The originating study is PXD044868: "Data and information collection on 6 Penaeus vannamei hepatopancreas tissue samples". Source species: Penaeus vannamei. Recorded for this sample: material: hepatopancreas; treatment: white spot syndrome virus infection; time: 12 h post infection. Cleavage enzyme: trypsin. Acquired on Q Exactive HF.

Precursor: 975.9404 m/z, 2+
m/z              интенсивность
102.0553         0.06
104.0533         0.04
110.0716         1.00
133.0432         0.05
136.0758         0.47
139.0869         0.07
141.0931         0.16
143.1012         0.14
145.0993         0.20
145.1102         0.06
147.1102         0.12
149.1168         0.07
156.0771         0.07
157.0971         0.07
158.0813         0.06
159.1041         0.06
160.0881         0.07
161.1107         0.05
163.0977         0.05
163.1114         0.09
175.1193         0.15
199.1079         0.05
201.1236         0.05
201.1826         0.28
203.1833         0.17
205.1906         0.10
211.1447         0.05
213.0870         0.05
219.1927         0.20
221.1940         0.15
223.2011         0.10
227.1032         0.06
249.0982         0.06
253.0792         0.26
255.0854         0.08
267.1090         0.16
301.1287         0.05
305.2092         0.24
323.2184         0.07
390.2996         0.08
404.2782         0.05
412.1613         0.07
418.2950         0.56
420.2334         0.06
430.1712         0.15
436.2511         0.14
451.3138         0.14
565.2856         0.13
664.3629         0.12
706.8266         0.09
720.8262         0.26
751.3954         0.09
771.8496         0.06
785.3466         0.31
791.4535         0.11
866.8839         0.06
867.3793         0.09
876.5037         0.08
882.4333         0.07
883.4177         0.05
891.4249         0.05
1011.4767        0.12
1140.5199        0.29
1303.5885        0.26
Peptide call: [+304.2054]-MEVSMEEYHEYIS (prob. 0.99)
Error: -1.6 ppm; Organism: Penaeus vannamei
Ions assigned: 110.0716 immonium H | 136.0758 immonium Y | 785.3466 b10²⁺ | 1140.5199 b7 | 720.8262 b9²⁺ | 1303.5885 b8 | 430.1712 int. EYH | 436.2511 b1 | 664.3629 b3 | 1011.4767 b6 | 751.3954 b4 | 867.3793 b11²⁺ M+1 | 882.4333 b5 | 412.1613 int. EYH-H2O | 866.8839 b11²⁺ | 102.0553 immonium E | 201.1236 y2-H2O | 104.0533 immonium M